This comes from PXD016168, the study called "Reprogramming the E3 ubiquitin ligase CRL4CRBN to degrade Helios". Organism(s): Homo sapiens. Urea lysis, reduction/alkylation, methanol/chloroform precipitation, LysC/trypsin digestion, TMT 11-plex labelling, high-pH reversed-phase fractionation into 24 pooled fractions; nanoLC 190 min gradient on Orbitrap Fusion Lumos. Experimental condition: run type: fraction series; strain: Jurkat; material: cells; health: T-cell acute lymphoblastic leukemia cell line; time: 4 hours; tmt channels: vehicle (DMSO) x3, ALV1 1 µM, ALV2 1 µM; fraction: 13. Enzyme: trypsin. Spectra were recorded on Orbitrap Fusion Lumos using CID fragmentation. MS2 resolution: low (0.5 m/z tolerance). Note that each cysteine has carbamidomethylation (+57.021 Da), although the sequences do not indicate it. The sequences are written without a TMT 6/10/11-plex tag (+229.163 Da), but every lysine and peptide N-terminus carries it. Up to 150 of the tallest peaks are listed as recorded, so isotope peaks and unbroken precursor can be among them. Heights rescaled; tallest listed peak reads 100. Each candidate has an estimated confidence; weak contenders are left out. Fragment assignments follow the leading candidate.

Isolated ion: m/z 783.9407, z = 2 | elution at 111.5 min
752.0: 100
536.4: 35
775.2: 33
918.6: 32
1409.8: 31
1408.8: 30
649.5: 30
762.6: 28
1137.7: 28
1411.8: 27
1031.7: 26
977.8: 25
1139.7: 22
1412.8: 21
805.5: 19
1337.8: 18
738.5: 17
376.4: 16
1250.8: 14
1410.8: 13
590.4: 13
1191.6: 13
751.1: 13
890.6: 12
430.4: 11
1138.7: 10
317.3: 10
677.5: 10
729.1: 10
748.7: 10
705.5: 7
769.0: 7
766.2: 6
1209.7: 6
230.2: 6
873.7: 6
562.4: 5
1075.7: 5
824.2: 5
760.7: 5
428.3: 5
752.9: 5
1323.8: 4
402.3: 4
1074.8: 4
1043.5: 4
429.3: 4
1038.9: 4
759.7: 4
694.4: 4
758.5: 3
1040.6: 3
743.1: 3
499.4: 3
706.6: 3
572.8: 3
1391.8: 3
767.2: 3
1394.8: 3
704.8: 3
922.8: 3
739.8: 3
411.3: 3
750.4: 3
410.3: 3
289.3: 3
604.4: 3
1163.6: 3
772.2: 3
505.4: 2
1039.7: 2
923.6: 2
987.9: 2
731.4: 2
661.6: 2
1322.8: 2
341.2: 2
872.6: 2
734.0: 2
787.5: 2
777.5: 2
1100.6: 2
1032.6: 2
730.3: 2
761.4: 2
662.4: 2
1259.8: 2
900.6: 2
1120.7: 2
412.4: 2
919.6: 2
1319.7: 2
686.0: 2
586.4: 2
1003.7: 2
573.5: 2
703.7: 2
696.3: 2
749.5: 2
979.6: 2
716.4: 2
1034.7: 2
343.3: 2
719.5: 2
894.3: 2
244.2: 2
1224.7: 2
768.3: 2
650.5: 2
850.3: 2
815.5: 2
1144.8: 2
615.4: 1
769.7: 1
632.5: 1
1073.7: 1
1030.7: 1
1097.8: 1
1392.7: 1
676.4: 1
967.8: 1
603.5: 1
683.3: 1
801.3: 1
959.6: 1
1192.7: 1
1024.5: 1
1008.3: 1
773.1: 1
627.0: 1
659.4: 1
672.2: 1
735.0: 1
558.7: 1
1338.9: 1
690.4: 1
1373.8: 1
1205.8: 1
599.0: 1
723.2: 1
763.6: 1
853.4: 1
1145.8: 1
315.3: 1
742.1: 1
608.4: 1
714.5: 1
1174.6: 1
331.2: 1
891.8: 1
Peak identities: 376.4 is y1, 536.4 is y2, 649.5 is y3, 762.6 is y4, 890.6 is y5, 977.8 is y6, 1137.7 is y7, 1250.8 is y8, 317.3 is b1, 430.4 is b2, 590.4 is b3, 677.5 is b4, 805.5 is b5, 918.6 is b6, 1031.7 is b7, 1191.6 is b8, 872.6 is y5-H2O, 787.5 is b5-H2O, 289.3 is a1, 402.3 is a2, 562.4 is a3, 777.5 is a5, 775.2 is parent-H2O^2+, 650.5 is y3 isotope, 763.6 is y4 isotope, 919.6 is b6 isotope, 1032.6 is b7 isotope, 1138.7 is y7 isotope, 1192.7 is b8 isotope
Best hit: SLCSQLLCK
Certainty: confident
Chemical formula: C61[13C]8H121N15[15N]2O19S2 | Precursor error: -0.4 ppm | Intensity explained: 41% | Backbone bonds with an ion: 8 of 8 | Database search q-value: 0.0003 | Taxon: Homo sapiens | Observed mass: 1565.867 Da